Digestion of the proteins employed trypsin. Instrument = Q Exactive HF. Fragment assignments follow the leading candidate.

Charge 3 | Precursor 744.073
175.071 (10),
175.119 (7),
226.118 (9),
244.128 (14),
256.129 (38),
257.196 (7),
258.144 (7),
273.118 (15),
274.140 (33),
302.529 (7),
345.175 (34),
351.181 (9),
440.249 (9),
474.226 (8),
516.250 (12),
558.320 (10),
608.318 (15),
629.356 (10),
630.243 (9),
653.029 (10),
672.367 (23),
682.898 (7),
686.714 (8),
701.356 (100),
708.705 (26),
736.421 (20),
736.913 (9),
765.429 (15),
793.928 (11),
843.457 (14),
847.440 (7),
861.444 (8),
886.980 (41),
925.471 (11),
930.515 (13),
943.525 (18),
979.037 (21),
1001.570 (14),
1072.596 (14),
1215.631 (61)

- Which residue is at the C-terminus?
  R (arginine).

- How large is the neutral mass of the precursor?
  2229.197 Da, where the mass equals 3 times (m/z − 1.00728).

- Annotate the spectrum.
  175.071 = b2 | 175.119 = y1 | 244.128 = int DK | 256.129 = b3-H2O | 257.196 = int KK | 258.144 = int SVA | 274.140 = b3 | 345.175 = b4 | 351.181 = y7^2 | 440.249 = b5-H2O | 608.318 = y12^2 | 653.029 = y19^3 | 672.367 = y13^2 | 701.356 = y7 | 736.421 = y14^2 | 765.429 = b15^2 | 793.928 = y15^2 | 843.457 = y16^2 | 886.980 = y17^2 | 943.525 = y18^2 | 979.037 = y19^2 | 1215.631 = y12

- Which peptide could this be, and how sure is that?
  SSVALSVDKKPTSTKPSSSAPR [secure]